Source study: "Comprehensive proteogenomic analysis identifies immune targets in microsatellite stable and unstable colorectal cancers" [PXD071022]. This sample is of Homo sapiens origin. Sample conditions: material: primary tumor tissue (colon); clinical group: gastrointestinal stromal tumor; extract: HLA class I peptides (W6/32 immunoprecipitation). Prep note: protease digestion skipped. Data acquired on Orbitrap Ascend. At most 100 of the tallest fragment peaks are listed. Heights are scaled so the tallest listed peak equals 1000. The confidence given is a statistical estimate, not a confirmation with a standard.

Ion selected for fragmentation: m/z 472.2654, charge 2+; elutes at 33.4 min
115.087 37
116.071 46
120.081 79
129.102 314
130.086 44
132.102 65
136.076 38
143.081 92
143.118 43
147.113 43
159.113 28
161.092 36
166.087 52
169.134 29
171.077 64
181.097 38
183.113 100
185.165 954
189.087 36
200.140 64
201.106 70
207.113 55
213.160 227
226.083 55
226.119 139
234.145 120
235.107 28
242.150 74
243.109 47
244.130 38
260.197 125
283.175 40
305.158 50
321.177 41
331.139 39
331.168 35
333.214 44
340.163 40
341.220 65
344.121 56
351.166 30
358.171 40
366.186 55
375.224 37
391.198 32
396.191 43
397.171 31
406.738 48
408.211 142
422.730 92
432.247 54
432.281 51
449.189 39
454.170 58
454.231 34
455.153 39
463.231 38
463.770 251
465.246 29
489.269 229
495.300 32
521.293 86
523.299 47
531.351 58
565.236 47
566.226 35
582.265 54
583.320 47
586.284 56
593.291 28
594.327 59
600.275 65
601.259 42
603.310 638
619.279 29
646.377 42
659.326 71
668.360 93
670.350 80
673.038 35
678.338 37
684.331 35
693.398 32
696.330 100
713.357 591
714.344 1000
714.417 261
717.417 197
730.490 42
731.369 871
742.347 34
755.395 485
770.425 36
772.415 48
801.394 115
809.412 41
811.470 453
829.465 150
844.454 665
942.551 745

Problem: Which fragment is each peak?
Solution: 132.102 is y1+, 260.197 is y2+, 375.224 is y3+, 432.247 is y4+, 489.269 is y5+, 603.310 is y6+, 731.369 is y7+, 366.186 is y7++, 844.454 is y8+, 422.730 is y8++, 213.160 is b2+, 341.220 is b3+, 684.331 is b7+, 586.284 is y6-NH3+, 713.357 is y7-H2O+, 714.344 is y7-NH3+, 185.165 is a2+, 242.150 is internal-LQ, 243.109 is internal-QN, 244.130 is internal-DK, 344.121 is internal-NGGD, 358.171 is internal-GGDK

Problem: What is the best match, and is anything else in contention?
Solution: VLQNGGDKL (0.99)

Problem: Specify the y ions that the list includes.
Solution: y1, y2, y3, y4, y5, y6, y7 and y8.

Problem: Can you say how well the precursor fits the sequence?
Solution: Taking 472.2640 as the calculated m/z, the error equals +3.0 ppm.

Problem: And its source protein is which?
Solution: Stearoyl-CoA desaturase (SCD, O00767), residues 27 to 35.